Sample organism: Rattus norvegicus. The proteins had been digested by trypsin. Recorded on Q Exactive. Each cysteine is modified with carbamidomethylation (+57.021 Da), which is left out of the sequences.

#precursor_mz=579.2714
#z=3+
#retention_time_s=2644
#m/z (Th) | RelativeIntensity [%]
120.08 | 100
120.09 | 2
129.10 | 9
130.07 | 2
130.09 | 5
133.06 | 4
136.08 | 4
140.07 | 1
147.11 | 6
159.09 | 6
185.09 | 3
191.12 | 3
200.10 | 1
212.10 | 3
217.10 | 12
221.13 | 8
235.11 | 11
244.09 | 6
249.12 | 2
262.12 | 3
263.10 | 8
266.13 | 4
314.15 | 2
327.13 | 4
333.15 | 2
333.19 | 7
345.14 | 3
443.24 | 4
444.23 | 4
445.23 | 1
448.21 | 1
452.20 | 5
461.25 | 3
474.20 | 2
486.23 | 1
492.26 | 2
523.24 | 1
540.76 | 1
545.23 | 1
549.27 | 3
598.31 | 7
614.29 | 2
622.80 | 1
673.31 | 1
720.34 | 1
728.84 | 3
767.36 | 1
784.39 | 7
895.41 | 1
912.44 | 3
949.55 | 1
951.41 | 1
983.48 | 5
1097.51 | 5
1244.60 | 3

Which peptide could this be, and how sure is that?
  FDQTFNAQWHQWK | near certain, 99%

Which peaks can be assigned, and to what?
120.08 -> imm. F, 129.10 -> y1-H2O, 130.09 -> y1-NH3, 147.11 -> y1, 159.09 -> imm. W, 200.10 -> internal AQ, 221.13 -> internal TF-CO, 235.11 -> a2, 244.09 -> internal DQ, 249.12 -> internal TF, 262.12 -> internal FN, 263.10 -> b2, 266.13 -> internal HQ, 327.13 -> internal DQT-H2O, 333.15 -> internal FNA, 333.19 -> y2, 345.14 -> internal DQT, 443.24 -> y3-H2O, 444.23 -> y3-NH3, 448.21 -> y6-NH3^2, 452.20 -> internal QWH, 461.25 -> y3, 474.20 -> b4-H2O, 540.76 -> y8-NH3^2, 549.27 -> y8^2, 598.31 -> y4, 614.29 -> y9-NH3^2, 622.80 -> y9^2, 728.84 -> y11-NH3^2, 767.36 -> y5-NH3, 784.39 -> y5, 895.41 -> y6-NH3, 912.44 -> y6, 983.48 -> y7, 1097.51 -> y8, 1244.60 -> y9

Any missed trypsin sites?
No.

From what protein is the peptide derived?
Procathepsin L (Ctsl, P07154), residues 21 to 33.

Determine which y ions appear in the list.
y1, y2, y3, y4, y5, y6, y7, y8 and y9.